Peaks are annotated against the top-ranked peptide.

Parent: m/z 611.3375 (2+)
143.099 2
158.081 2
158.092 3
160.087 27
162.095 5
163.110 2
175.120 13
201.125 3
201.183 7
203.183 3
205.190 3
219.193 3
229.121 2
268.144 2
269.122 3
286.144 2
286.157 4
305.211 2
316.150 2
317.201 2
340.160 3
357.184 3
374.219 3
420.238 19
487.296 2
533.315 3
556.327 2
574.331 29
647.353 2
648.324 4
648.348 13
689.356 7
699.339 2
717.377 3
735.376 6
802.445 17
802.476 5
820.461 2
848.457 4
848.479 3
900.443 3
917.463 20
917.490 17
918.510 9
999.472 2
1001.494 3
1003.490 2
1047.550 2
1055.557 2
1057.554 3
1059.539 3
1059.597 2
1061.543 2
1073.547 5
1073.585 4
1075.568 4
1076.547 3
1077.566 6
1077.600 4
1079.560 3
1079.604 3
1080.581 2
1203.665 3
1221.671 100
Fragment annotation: 175.120 is y1 | 374.219 is y3 | 487.296 is y4 | 574.331 is y5 | 689.356 is y6 | 802.445 is y7 | 420.238 is b1 | 533.315 is b2 | 648.348 is b3 | 735.376 is b4 | 848.457 is b5 | 1047.550 is b7 | 158.092 is y1-17 | 357.184 is y3-17 | 556.327 is y5-18 | 717.377 is b4-18 | 1221.671 is prec | 316.150 is internal IDS | 305.211 is cleaved tag
Call: [iTRAQ8plex]-DIDSLAQR
Probability correct: 0.99
Other possibilities: none in contention
PTMs: an iTRAQ 8-plex tag on the N-terminus
Elemental formula: C44[13C]7H88N15[15N]O18
Calculated monoisotopic mass: 1220.6668 Da
Explained intensity: 54%
Cleavages seen: 6 of 7
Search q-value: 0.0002
Source protein: Protein ERGIC-53 (Lman1, Q9D0F3)
Order taken from the database: A6-Q7

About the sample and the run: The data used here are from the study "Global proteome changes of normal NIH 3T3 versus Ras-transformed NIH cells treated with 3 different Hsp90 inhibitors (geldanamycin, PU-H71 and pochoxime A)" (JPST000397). In terms of species, the sample is from Mus musculus. An isogenic pair of normal and Ras-transformed NIH-3T3 mouse fibroblasts was used to test how three chemically different Hsp90 inhibitors (geldanamycin, PU-H71, pochoxime A) change the proteome, and whether transformed cells are more sensitive. Cells were treated at IC25 doses or with DMSO for 24 h, and the eight conditions were multiplexed with iTRAQ 8-plex in three biological experiments, each fractionated before LC-MS/MS. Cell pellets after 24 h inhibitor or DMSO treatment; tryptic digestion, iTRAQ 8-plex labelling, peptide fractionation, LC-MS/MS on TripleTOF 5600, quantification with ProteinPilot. Recorded for this sample: material: cultured fibroblast cells; time: 24 h treatment; medium: DMEM with 10% fetal bovine serum; mixed in run: normal NIH-3T3 and Ras-transformed NIH-3T3 cells treated with vehicle (DMSO), geldanamycin, PU-H71 or pochoxime A. Digestion protease: trypsin. These spectra were measured on TripleTOF 5600.